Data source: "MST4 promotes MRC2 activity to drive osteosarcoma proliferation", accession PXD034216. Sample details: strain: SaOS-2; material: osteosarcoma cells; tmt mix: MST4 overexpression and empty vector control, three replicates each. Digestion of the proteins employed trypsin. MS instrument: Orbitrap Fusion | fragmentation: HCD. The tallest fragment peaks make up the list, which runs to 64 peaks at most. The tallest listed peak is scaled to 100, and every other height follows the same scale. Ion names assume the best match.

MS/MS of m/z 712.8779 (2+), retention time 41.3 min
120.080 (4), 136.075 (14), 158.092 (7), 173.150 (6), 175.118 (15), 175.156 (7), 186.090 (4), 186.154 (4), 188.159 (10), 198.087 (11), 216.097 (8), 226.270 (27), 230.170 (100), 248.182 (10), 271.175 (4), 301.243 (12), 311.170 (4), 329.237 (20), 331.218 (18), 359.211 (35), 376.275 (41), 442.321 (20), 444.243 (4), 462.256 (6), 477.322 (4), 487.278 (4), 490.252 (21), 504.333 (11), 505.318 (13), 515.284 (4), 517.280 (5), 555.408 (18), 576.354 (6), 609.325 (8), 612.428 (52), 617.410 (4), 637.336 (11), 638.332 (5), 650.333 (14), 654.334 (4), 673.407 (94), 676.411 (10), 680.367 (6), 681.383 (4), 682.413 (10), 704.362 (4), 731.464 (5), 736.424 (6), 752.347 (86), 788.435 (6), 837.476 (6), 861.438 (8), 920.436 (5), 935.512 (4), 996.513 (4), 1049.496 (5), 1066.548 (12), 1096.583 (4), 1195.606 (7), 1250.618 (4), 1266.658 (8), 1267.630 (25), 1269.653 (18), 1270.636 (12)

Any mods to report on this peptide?
Yes, modified as follows: a TMT 6/10/11-plex tag on the N-terminus and a TMT 6/10/11-plex tag on K8.

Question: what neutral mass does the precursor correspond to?
The neutral mass is 1423.741 Da, from (m/z − 1.00728) × 2.

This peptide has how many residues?
Number of residues: 8.

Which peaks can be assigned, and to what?
- 120.080: F immonium
- 230.170: cleaved tag
- 331.218: a1
- 359.211: b1
- 376.275: y1
- 462.256: a2
- 490.252: b2
- 505.318: y2
- 576.354: y3
- 609.325: a3
- 673.407: y4
- 704.362: parent-NH3++
- 752.347: b4
- 788.435: y5
- 920.436: b6
- 1066.548: y7

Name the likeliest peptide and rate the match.
(+229.16)-EMFDPAEK(+229.16) (confident)

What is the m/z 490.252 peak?
The peak at m/z 490.252 is assigned to b2, which represents the first 2 residues (EM), charge 1+.

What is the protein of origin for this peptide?
Caspase-6 (CASP6, P55212), residues 29 to 36.

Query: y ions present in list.
y1, y2, y3, y4, y5 and y7.